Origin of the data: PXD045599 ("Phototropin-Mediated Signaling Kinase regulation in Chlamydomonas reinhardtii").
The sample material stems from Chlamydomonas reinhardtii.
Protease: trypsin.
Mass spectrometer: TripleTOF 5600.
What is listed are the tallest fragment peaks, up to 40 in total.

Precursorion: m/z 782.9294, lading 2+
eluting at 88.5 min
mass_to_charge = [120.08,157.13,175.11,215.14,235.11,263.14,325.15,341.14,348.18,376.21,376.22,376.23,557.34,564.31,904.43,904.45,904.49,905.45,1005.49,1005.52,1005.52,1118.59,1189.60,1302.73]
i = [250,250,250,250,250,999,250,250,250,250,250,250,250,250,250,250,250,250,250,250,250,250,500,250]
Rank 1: YVLALTPQDFLER - 99%
PTMs: none
Molecular formula: C73H113N17O21
Monoisotopic mass: 1563.8297 Da
Intensity explained: 43%
Bonds covered: 6 of 12
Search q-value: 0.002
Measured neutral mass: 1563.844 Da
Order taken from the database: Y1-V2, P7-D9, F10-R13
Ions assigned:
mz,ion
120.08,imm. F
263.14,b2
376.22,b3
564.31,y4
904.45,y7
905.45,y7 iso1
1005.49,y8
1118.59,y9
1302.73,y11